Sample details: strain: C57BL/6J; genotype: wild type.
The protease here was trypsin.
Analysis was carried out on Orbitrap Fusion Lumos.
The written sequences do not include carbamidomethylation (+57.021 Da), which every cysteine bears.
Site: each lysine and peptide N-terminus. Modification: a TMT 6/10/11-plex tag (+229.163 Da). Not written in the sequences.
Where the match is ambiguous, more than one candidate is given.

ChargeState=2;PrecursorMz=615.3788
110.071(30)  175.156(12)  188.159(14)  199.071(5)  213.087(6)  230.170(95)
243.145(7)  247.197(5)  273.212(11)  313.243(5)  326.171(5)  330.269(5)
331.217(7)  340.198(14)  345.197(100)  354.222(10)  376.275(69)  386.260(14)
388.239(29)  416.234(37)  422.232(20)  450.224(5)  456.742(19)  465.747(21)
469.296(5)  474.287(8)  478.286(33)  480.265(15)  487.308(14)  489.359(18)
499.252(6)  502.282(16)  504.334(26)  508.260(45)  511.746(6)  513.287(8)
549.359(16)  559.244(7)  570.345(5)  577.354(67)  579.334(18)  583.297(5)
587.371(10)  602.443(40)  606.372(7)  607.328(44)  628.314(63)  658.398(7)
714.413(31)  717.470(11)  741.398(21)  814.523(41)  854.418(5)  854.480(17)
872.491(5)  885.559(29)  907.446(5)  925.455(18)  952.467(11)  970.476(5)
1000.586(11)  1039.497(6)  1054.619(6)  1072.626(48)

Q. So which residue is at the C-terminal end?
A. That is lysine (K).

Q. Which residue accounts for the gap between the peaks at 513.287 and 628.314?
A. Observed 115.027, residue mass 115.027, matched to aspartate (D).

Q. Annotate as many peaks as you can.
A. {"y1 +K": 376.275, "y2 +L": 489.359, "y3 +L": 602.443, "y4 +D": 717.470, "y5 +P": 814.523, "y6 +A": 885.559, "b1 +D": 345.197, "b2 +A": 416.234, "b3 +P": 513.287, "b4 +D": 628.314, "b5 +L": 741.398, "b6 +L": 854.480, "a2": 388.239, "precursor-H2O++": 606.372, "int PDL": 326.171, "tag ion": 230.170}

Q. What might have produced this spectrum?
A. DAPDLLK
Conf.: 0.98
Next best: -

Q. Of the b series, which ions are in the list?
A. b1, b2, b3, b4, b5 and b6.

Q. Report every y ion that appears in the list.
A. y1, y2, y3, y4, y5 and y6.